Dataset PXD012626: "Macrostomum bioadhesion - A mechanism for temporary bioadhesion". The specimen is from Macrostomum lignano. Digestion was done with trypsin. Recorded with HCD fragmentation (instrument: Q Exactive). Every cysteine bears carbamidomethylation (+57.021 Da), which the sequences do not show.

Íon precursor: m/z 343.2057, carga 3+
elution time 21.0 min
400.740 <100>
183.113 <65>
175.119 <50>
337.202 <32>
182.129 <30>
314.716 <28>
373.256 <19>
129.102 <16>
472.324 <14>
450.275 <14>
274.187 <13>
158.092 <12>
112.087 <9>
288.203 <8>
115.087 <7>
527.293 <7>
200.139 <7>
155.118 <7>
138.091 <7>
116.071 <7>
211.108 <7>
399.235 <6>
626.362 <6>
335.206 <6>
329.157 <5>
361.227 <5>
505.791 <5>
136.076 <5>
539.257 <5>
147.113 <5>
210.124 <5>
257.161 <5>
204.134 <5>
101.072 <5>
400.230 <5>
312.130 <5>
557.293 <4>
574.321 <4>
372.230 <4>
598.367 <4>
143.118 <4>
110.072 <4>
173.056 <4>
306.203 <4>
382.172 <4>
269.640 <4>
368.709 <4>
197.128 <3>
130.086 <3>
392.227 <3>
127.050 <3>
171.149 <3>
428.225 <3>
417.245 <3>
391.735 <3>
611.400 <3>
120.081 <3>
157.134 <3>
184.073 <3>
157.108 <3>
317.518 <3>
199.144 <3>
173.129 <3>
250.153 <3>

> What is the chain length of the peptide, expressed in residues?
It has 9 residues.

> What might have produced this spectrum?
QVGDRVVVR
Confidence in the match: 99%

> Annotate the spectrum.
{"101.072": "a1", "112.087": "R-NH3 immonium", "157.108": "y1-H2O", "158.092": "y1-NH3", "171.149": "internal-VV-CO", "173.056": "internal-GD", "175.119": "y1", "199.144": "internal-VV", "200.139": "a2", "210.124": "b2-H2O", "211.108": "b2-NH3", "257.161": "a3", "269.640": "b5-H2O++", "274.187": "y2", "306.203": "y5-NH3++", "314.716": "y5++", "329.157": "internal-GDR", "337.202": "p-H2O+++", "368.709": "b7-H2O++", "372.230": "y6++", "373.256": "y3", "382.172": "b4-H2O", "391.735": "y7-H2O++", "392.227": "y7-NH3++", "400.740": "y7++", "428.225": "internal-VGDR", "450.275": "y8++", "472.324": "y4", "539.257": "b5-NH3", "611.400": "y5-NH3"}